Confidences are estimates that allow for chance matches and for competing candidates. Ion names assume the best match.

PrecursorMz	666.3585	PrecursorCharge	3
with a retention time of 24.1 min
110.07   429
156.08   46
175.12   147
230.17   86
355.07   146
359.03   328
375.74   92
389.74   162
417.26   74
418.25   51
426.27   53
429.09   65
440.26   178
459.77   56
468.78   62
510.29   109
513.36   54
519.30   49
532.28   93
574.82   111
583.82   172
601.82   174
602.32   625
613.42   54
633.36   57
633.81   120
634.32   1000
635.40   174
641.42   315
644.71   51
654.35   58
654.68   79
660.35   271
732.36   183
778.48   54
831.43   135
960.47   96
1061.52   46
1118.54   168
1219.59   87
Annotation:
immonium H: 110.07
y1: 175.12
tag ion: 230.17
b5²⁺: 389.74
b6²⁺: 440.26
b7-H2O²⁺: 459.77
b7²⁺: 468.78
b8-H2O²⁺: 510.29
b3: 513.36
b8²⁺: 519.30
y5: 532.28
b9-H2O²⁺: 574.82
b9²⁺: 583.82
a4: 613.42
b10²⁺: 633.36
b4: 641.42
p-H2O³⁺: 660.35
y7: 732.36
b5: 778.48
y8: 831.43
y9: 960.47
y10: 1061.52
y11: 1118.54
y12: 1219.59
Best hit: [+229.1629]-LLGQHTGTEVEAGVSNR, 0.99
Theoretical neutral mass: 1996.0541 Da
Explained intensity: 50%
Source protein: Phosphoenolpyruvate-protein phosphotransferase (ptsP, A0A6P1ZKA8)
Residues: 145-161
Species: Oceanidesulfovibrio marinus
Neutral mass: 1996.054 Da
Order taken from the database: L1-G3, E11-A12, G13-N16

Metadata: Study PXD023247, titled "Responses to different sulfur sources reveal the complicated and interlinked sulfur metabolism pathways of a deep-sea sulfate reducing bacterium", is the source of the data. The material is from Oceanidesulfovibrio marinus. Sample details: run type: fraction series; strain: CS1; material: cells. The protease here was trypsin. MS/MS on Q Exactive Plus, fragmentation by HCD.